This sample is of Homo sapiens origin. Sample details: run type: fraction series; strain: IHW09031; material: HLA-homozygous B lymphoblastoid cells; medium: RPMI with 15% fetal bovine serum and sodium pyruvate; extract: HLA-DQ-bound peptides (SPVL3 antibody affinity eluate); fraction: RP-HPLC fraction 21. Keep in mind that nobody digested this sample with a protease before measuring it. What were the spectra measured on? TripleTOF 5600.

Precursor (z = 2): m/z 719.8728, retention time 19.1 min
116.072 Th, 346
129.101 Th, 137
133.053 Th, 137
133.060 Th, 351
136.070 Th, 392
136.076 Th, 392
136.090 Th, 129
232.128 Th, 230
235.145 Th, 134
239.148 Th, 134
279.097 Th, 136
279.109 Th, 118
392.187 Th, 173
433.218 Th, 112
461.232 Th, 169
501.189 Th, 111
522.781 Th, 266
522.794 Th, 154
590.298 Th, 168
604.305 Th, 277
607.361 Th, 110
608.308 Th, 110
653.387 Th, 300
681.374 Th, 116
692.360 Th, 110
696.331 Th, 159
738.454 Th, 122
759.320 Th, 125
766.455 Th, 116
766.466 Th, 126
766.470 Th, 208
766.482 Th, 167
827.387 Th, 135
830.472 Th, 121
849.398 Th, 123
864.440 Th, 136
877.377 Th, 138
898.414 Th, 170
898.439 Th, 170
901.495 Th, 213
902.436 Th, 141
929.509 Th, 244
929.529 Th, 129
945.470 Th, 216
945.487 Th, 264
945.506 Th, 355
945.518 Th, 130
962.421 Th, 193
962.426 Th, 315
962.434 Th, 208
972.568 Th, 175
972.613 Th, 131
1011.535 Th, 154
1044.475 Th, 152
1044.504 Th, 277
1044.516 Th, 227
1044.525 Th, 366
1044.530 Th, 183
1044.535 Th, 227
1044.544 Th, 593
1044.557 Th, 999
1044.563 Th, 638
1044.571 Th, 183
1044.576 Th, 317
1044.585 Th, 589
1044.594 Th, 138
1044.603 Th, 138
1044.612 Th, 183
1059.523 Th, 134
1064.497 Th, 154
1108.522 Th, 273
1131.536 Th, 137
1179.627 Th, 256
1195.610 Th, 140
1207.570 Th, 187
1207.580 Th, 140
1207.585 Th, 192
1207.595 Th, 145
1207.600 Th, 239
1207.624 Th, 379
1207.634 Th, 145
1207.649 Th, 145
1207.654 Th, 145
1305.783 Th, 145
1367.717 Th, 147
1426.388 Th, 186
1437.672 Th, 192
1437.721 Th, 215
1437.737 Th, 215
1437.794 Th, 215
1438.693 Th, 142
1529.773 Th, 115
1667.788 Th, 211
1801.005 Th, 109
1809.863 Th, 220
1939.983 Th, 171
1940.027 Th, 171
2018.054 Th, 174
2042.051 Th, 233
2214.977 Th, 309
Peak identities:
* 133.060 = y1
* 232.128 = y2
* 653.387 = y6
* 766.482 = y7
* 279.097 = b2
* 1108.522 = b9
* 1207.600 = b10
* 604.305 = b10(2+)
* 136.076 = imm(Y)
Proposed peptides:
#1 YDQEHIKPPVVN | 90%
Formula: C65H99N17O20; Theoretical neutral mass: 1437.7252 Da; Precursor mass error: +4.0 ppm; Explained intensity: 11%; Cleavages seen: 6 of 11; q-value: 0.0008; Protein: Calmodulin-regulated spectrin-associated protein 2 (CAMSAP2, Q08AD1); Location: 62-73; Neutral mass: 1437.731 Da; Order not shown by the fragments: Y1-D2, Q3-H5, K7-P9